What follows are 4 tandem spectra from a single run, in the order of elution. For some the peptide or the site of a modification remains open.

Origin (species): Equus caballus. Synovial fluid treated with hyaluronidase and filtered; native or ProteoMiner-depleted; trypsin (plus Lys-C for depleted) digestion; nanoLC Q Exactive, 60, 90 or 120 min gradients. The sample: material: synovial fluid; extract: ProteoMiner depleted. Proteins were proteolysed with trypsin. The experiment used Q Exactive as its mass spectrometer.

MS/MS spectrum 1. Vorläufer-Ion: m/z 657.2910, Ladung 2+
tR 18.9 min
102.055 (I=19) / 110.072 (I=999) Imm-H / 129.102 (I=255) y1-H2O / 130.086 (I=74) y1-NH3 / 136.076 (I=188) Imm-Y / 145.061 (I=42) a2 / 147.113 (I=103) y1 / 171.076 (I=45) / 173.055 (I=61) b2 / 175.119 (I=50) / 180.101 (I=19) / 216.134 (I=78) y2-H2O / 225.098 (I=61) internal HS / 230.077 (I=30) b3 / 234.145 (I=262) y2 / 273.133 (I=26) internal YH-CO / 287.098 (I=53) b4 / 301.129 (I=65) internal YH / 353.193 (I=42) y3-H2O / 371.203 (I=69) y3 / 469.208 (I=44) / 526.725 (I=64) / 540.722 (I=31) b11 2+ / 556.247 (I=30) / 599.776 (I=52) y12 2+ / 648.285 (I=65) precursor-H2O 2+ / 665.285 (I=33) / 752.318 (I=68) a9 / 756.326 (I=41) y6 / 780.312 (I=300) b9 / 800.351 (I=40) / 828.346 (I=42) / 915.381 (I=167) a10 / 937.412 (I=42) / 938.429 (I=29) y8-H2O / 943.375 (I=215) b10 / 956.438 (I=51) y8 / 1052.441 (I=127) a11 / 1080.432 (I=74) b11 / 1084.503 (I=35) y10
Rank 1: DGGGASLAEYHSK + a sodium ion in place of a proton (+21.982 Da) (site open)
Assignment confidence: highly likely
Runners-up: none close

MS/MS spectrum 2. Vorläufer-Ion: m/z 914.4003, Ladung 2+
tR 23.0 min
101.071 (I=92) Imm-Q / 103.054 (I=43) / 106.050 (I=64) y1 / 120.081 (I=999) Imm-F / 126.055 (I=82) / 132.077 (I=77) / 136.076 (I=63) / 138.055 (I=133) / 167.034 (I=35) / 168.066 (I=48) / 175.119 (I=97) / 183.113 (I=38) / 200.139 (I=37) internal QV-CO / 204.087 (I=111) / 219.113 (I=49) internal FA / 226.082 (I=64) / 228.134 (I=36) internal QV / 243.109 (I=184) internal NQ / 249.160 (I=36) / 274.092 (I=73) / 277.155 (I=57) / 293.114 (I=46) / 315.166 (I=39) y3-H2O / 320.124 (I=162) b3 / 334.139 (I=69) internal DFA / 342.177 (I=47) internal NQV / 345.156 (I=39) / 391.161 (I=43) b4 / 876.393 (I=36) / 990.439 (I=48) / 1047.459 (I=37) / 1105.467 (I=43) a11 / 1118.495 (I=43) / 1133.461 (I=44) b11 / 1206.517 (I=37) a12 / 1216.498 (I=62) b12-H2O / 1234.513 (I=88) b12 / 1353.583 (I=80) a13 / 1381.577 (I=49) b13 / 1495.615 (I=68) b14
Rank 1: GDFADAGNRDNTFNQVS
Assignment confidence: highly likely
Runners-up: none close

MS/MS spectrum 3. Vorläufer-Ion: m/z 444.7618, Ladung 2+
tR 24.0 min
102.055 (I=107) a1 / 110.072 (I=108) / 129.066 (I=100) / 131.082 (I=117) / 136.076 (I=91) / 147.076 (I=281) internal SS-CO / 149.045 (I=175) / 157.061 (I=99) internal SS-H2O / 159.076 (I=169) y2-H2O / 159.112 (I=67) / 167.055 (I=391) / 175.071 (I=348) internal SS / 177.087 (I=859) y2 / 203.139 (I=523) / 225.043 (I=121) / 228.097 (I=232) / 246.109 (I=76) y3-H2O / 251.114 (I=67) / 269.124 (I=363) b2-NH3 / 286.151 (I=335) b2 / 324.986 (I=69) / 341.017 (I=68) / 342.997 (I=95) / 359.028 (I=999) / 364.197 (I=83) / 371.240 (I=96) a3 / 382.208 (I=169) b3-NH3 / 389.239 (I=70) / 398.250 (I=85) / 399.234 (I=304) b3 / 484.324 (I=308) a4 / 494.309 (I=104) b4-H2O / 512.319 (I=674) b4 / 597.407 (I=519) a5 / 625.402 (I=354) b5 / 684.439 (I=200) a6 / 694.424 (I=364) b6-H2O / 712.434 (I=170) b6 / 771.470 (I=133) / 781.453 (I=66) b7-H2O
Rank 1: ERILLSSA
Assignment confidence: almost certain
Runners-up: none close

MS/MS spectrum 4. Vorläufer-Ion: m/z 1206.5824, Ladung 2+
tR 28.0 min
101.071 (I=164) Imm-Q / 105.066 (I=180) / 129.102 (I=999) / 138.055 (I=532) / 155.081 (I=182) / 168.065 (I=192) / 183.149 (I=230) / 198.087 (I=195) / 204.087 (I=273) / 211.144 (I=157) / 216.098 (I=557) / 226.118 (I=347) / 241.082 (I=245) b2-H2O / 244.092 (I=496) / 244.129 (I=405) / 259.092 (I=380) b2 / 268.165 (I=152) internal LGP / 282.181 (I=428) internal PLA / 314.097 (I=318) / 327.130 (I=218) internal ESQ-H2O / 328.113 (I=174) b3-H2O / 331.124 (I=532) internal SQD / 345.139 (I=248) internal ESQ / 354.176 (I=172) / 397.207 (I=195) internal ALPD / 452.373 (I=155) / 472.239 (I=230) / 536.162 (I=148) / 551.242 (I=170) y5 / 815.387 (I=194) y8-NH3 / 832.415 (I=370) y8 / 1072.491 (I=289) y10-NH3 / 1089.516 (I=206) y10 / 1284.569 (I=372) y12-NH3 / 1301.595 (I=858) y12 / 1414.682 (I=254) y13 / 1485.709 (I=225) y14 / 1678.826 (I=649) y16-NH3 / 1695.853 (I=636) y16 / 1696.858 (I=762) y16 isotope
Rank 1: EESQDKPLALPDQEPALGPLEN with a sodium ion in place of a proton (+21.982 Da) (unlocalised)
Assignment confidence: about even
Runners-up: none close